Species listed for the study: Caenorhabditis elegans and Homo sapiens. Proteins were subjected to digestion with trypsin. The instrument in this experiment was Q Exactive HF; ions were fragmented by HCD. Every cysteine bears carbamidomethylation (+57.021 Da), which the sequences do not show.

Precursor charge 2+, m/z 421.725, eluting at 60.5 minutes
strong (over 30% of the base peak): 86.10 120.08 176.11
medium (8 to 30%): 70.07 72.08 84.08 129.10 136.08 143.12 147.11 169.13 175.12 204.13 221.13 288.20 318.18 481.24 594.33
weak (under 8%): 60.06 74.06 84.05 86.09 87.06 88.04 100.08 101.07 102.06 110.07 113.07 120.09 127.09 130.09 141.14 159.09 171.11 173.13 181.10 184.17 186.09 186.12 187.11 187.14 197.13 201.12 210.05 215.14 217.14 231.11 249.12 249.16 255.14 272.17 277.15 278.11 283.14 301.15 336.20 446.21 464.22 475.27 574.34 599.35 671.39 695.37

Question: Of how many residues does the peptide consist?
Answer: 7 residues in total.

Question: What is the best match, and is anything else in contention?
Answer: FTLYNGK, very high

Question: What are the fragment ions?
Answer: 147.11 y_1 | 204.13 y_2 | 318.18 y_3 | 481.24 y_4 | 594.33 y_5 | 695.37 y_6 | 249.12 b_2 | 129.10 y_1-H2O | 130.09 y_1-NH3 | 186.12 y_2-H2O | 187.11 y_2-NH3 | 301.15 y_3-NH3 | 464.22 y_4-NH3 | 231.11 b_2-H2O | 221.13 a_2 | 187.14 internal-TL-CO | 197.13 internal-TL-H2O | 215.14 internal-TL | 249.16 internal-LY-CO | 277.15 internal-LY | 278.11 internal-YN | 74.06 imm(T) | 84.08 imm(K-NH3) | 86.10 imm(L/I) | 87.06 imm(N) | 120.08 imm(F) | 136.08 imm(Y)

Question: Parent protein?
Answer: VWFA domain-containing protein (kola-4, Q9XUT9, Caenorhabditis elegans), residues 87 to 93.

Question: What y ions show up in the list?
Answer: y1, y2, y3, y4, y5 and y6.

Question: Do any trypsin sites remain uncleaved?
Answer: No.